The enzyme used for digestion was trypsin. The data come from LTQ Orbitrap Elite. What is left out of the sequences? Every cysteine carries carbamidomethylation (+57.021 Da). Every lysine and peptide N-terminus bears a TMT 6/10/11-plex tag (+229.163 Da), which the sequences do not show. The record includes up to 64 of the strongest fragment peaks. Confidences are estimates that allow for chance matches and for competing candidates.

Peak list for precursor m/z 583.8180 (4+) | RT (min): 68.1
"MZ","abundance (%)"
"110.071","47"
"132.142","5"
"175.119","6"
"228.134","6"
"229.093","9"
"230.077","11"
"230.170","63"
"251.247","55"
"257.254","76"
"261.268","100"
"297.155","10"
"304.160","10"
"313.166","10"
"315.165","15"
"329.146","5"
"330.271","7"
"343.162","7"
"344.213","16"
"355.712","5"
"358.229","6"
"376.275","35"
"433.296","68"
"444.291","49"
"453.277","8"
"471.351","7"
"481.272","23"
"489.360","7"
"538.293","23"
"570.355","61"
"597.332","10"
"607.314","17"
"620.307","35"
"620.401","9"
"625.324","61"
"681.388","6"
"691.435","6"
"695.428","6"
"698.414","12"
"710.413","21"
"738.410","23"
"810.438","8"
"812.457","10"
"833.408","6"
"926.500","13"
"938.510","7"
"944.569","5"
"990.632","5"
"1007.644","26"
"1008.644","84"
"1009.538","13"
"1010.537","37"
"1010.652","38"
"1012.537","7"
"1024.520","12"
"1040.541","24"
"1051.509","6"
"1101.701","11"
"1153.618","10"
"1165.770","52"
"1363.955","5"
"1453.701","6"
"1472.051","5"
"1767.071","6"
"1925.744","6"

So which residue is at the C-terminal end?
K (lysine).

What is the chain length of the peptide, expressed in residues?
18 residues in total.

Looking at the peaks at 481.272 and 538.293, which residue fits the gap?
Gap of 57.021 observed, consistent with residue mass 57.021 for glycine (G).

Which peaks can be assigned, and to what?
376.275 → y1
433.296 → y2
570.355 → y3
698.414 → y4
812.457 → y5
926.500 → y6
1040.541 → y7
1153.618 → y8
344.213 → b1
481.272 → b2
538.293 → b3
625.324 → b4
313.166 → b4++
738.410 → b5
681.388 → y4-NH3
607.314 → b4-H2O
304.160 → b4-H2O++
453.277 → a2
597.332 → a4
710.413 → a5
230.077 → internal-GDG
329.146 → internal-VGDG
343.162 → internal-GDGI
110.071 → H immonium
230.170 → cleaved tag

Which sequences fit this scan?
NHGSLVGDGIINNNQHGK (confidence 99%)